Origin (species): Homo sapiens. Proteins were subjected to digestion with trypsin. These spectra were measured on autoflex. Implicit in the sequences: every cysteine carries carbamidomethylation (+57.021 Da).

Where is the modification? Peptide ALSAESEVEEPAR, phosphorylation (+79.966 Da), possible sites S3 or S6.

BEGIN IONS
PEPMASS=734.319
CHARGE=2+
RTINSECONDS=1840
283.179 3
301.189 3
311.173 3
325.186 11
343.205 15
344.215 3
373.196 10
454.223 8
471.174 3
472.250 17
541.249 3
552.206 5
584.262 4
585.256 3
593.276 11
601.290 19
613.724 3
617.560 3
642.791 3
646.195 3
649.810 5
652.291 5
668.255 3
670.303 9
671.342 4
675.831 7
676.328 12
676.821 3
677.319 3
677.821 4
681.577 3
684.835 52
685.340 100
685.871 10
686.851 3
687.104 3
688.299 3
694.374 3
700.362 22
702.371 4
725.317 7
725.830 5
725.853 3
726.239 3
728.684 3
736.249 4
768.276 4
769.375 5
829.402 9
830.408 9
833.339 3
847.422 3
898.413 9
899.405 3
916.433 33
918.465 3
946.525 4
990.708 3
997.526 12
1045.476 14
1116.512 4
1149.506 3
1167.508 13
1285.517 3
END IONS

Modification at S3 explains b5 at 552.206, y8 at 916.433 and y9 at 1045.476; modification at S6 does not. The site is S3: ALS[Phospho]AESEVEEPAR.

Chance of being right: 99%
Ions assigned:
- 343.205: y3 +PAR
- 472.250: y4 +E
- 601.290: y5 +E
- 700.362: y6 +V
- 829.402: y7 +E
- 916.433: y8 +S
- 1045.476: y9 +E
- 1116.512: y10 +A
- 552.206: b5
- 768.276: b7 +SE
- 584.262: y5-17
- 899.405: y8-17
- 593.276: y11-98^2
- 649.810: y12-98^2
- 325.186: b4-98
- 454.223: b5-98
- 670.303: b7-98
- 769.375: b8-98
- 898.413: b9-98
- 685.340: parent-98^2
- 725.317: parent-18^2
- 830.408: y7 M+1